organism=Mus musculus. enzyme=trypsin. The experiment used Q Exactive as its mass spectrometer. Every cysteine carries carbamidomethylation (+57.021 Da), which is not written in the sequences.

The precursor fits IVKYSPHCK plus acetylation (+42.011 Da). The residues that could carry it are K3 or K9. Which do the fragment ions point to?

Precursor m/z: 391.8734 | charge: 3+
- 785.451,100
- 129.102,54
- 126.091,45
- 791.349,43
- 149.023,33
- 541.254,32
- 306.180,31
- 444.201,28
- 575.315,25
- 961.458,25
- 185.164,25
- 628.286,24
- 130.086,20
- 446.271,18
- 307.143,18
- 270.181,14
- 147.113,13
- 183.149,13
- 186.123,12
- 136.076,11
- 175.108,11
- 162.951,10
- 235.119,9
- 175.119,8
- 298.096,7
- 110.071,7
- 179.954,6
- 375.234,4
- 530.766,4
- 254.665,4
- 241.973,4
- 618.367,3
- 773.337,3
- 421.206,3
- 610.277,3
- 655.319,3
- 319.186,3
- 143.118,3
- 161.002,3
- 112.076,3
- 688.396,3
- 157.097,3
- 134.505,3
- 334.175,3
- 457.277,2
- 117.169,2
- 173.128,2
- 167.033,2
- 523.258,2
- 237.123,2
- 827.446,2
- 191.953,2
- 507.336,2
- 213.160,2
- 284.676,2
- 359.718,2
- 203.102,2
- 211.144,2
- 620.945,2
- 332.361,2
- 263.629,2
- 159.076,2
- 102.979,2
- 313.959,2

A modification at K3 accounts for y(3) at 444.201, y(4) at 541.254 and y(6) at 791.349, whereas one at K9 does not. K3 carries the modification: IVK[Acetyl]YSPHCK.

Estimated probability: 0.99
Annotation:
110.071 → imm(H)
126.091 → imm(K(ac)-NH3)
129.102 → y(1)-H2O
130.086 → y(1)-NH3
136.076 → imm(Y)
143.118 → imm(K(ac))
147.113 → y(1)
185.164 → a(2)
213.160 → b(2)
307.143 → y(2)
421.206 → int(K[Acetyl]YS)
444.201 → y(3)
530.766 → y(8)^2+
541.254 → y(4)
610.277 → y(5)-H2O
628.286 → y(5)
773.337 → y(6)-H2O
791.349 → y(6)
961.458 → y(7)